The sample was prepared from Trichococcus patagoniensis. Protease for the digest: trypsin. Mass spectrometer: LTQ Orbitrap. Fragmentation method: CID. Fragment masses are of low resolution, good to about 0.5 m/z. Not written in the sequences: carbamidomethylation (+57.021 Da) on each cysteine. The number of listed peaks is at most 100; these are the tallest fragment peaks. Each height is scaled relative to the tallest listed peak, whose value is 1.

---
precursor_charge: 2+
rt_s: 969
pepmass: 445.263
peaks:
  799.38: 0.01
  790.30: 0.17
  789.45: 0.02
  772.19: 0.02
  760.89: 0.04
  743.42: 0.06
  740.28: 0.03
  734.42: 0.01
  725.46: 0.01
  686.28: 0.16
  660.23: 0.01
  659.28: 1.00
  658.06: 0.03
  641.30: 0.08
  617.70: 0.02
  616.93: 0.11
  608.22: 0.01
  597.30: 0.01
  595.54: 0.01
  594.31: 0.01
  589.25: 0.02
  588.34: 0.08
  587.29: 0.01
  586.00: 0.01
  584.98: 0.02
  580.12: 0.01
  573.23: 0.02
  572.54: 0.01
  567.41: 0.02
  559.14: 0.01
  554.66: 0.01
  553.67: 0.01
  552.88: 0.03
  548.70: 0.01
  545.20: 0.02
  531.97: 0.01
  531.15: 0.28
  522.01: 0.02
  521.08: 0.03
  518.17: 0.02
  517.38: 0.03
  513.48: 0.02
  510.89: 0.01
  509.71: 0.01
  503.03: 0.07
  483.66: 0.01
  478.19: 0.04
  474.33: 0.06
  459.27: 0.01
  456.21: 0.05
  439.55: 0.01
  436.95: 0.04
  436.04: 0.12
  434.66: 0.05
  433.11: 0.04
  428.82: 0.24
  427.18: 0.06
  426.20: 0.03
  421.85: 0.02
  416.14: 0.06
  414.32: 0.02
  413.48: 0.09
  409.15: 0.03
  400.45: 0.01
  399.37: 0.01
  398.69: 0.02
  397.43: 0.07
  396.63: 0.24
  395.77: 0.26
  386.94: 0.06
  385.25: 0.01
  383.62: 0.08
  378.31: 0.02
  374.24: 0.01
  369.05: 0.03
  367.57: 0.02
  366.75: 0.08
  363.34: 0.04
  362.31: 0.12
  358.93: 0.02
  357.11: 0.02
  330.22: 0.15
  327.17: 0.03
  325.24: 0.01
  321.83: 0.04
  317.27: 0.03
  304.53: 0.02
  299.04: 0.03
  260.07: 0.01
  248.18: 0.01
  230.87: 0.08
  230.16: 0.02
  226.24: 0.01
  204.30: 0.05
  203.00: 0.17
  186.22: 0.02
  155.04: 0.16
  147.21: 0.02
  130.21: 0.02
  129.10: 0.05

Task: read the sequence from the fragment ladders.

At charge 2+, a precursor m/z of 445.263 gives a neutral mass of 888.511 Da.

The y series goes from the C-terminus, and its starting value is water plus a proton (19.018):
y 416.14: +397.12 = a gap, not read here
y 531.15: +115.01 = D
y 659.28: +128.13 = K/Q
y 790.30: +131.02 = M
Going from the last y ion to the whole peptide (MH+): 99.22 = V

Series: b; read from: N-terminus; start: a proton (1.007):
b 686.28: +685.27 = a gap, not read here
b 743.42: +57.14 = G
Going from the last b ion to the whole peptide (MH+ minus water): 128.09 = K/Q

Between the cleavages of b 686.28 and y 416.14, by the precursor mass: 211.89 = a gap that fits D + P, or L/I + V (order open)

From these steps alone: VM(K/Q)D<gap 211.89>G(K/Q).

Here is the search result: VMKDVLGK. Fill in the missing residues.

VL accounts for the 211.89 gap (calc. 212.152).
Total: 888.510 Da calculated, 888.511 Da from the precursor.

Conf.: 0.99
Ions assigned: y4 = 416.14, y5 = 531.15, y6 = 659.28, y6 2+ = 330.22, y7 = 790.30, y7 2+ = 395.77, b6 = 686.28, b7 = 743.42, y3-H2O = 299.04, y6-H2O = 641.30, a2 = 203.00, a5 = 545.20, parent-H2O 2+ = 436.04, y5 13C = 531.97, y6 13C = 660.23